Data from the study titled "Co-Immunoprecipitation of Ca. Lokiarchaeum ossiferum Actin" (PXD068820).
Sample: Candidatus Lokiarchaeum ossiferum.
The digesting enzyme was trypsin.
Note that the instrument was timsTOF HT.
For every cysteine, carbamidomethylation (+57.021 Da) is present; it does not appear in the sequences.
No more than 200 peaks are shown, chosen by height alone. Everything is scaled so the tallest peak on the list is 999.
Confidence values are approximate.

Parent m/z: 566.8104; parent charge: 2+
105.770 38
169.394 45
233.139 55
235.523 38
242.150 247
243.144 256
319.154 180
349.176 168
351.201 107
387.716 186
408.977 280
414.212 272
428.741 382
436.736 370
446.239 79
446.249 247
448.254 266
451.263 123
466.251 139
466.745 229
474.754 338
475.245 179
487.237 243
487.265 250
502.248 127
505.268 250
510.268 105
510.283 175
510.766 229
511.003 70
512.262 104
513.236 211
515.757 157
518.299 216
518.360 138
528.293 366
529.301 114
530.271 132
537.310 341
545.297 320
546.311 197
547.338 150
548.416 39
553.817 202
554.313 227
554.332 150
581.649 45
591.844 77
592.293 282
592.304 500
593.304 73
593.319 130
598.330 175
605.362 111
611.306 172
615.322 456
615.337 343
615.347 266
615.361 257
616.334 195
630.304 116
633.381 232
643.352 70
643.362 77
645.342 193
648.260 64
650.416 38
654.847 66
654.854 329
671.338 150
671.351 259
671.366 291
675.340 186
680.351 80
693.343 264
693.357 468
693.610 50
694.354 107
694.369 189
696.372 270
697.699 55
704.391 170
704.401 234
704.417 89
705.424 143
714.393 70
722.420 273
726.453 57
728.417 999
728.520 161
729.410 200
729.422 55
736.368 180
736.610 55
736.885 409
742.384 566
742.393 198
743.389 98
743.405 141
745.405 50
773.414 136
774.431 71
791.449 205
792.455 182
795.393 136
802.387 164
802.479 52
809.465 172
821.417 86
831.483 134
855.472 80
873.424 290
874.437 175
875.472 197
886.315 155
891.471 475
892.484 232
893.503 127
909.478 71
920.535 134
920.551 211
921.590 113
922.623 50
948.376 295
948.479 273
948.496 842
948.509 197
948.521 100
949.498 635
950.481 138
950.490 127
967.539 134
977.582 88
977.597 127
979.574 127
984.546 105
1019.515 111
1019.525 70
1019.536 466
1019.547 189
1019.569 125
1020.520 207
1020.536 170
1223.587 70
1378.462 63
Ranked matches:
1. IAGYISHLMK, 0.99
Elemental formula: C52H85N13O13S | Calculated monoisotopic mass: 1131.6111 Da | Bond coverage: 8 of 9 | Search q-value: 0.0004 | Protein: Small ribosomal subunit protein eS17 (rps17e, A0ABY6HSC8) | Taxon: Candidatus Lokiarchaeum | Order not shown by the fragments: M9-K10
Interpreted peaks: 528.29 = y4, 615.32 = y5, 728.42 = y6, 891.47 = y7, 446.25 = y7++, 948.50 = y8, 474.75 = y8++, 1019.54 = y9, 510.27 = y9++, 242.15 = b3, 518.30 = b5, 742.38 = b7, 855.47 = b8, 510.28 = y4-H2O, 714.39 = a7, 451.26 = internal-ISHL, 529.30 = y4 isotope, 729.42 = y6 isotope, 743.39 = b7 isotope, 949.50 = y8 isotope